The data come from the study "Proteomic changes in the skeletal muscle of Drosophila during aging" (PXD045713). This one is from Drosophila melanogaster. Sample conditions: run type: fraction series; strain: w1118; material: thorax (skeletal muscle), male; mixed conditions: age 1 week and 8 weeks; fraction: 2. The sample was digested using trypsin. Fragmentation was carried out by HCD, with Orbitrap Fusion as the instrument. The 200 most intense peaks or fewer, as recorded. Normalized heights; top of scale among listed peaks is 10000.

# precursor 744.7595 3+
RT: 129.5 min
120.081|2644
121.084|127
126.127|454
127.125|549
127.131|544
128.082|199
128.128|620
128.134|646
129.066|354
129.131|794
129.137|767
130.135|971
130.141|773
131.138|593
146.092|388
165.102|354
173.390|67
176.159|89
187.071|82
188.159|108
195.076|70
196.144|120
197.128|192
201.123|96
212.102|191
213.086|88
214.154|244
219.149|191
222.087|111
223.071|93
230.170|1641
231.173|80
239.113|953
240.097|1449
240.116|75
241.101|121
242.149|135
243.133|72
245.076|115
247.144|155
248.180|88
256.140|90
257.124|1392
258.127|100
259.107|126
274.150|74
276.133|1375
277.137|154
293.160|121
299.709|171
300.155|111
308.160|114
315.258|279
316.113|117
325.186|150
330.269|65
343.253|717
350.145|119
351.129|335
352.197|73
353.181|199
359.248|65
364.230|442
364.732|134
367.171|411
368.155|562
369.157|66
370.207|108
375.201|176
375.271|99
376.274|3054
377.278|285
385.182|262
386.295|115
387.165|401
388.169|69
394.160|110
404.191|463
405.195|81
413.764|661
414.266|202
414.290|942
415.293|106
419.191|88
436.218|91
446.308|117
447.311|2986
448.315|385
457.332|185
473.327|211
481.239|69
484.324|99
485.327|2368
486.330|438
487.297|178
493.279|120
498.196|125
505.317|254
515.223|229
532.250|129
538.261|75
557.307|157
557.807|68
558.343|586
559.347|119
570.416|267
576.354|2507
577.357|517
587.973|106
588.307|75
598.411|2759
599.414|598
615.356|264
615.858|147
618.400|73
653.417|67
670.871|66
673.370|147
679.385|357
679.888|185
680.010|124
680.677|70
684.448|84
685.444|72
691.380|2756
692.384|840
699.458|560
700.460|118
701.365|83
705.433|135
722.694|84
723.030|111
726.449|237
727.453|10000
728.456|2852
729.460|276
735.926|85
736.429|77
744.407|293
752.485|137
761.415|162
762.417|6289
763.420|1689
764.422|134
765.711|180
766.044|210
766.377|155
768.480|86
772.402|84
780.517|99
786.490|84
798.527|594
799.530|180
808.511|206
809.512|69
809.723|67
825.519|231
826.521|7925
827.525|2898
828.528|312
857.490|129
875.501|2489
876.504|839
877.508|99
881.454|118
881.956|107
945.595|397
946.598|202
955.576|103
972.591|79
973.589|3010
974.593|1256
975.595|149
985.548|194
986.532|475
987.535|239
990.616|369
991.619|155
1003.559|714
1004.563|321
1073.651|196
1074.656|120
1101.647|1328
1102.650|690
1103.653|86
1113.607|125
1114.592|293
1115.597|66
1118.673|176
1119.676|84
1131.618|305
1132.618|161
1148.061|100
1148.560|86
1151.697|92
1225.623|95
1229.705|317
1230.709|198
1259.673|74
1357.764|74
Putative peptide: (tmt)-LAAIEVFQQQIADEAK(tmt)
Posterior probability: 0.99
Modified residues: a TMT 6/10/11-plex tag on the N-terminus and a TMT 6/10/11-plex tag on K16; Formula: C95[13C]8H168N22[15N]2O30; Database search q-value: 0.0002; Precursor neutral mass: 2231.257 Da
Peak annotations: 120.081: immonium F; 121.084: immonium F isotope; 126.127: reporter; 127.125: reporter; 127.131: reporter; 128.128: reporter; 128.134: reporter; 129.131: reporter; 129.137: reporter; 130.135: reporter; 130.141: reporter; 131.138: reporter; 187.071: internal-AD; 214.154: internal-QI-CO; 219.149: internal-VF-CO; 230.170: whole tag; 231.173: whole tag isotope; 242.149: internal-QI; 243.133: internal-IE; 245.076: internal-DE; 247.144: internal-VF; 257.124: internal-QQ; 258.127: internal-QQ isotope; 276.133: internal-FQ; 277.137: internal-FQ isotope; 300.155: internal-IAD; 315.258: a1; 316.113: internal-ADE; 343.253: b1; 359.248: y1-NH3; 370.207: internal-QQI; 375.201: internal-VFQ; 376.274: y1; 377.278: y1 isotope; 385.182: internal-QQQ; 386.295: a2; 404.191: internal-FQQ; 405.195: internal-FQQ isotope; 414.290: b2; 415.293: b2 isotope; 447.311: y2; 448.315: y2 isotope; 457.332: a3; 485.327: b3; 486.330: b3 isotope; 493.279: y7-H2O^2; 532.250: internal-FQQQ; 557.307: y8-H2O^2; 557.807: y8-H2O^2 isotope; 558.343: y3-H2O; 559.347: y3-H2O isotope; 570.416: a4; 576.354: y3; 577.357: y3 isotope; 598.411: b4; 599.414: b4 isotope; 673.370: y4-H2O; 691.380: y4; 692.384: y4 isotope; 699.458: a5; 700.460: a5 isotope; 727.453: b5; 728.456: b5 isotope; 729.460: b5 2nd isotope; 762.417: y5; 763.420: y5 isotope; 764.422: y5 2nd isotope; 798.527: a6; 799.530: a6 isotope; 808.511: b6-H2O; 809.512: b6-H2O isotope; 826.521: b6; 827.525: b6 isotope; 828.528: b6 2nd isotope; 857.490: y6-H2O; 875.501: y6; 876.504: y6 isotope; 877.508: y6 2nd isotope; 945.595: a7; 946.598: a7 isotope; 955.576: b7-H2O; 973.589: b7; 974.593: b7 isotope; 975.595: b7 2nd isotope; 985.548: y7-H2O; 986.532: y7-NH3; 987.535: y7-NH3 isotope; 1003.559: y7; 1004.563: y7 isotope; 1073.651: a8; 1074.656: a8 isotope; 1101.647: b8; 1102.650: b8 isotope; 1103.653: b8 2nd isotope; 1113.607: y8-H2O; 1114.592: y8-NH3; 1115.597: y8-NH3 isotope; 1131.618: y8; 1132.618: y8 isotope; 1229.705: b9; 1230.709: b9 isotope; 1259.673: y9; 1357.764: b10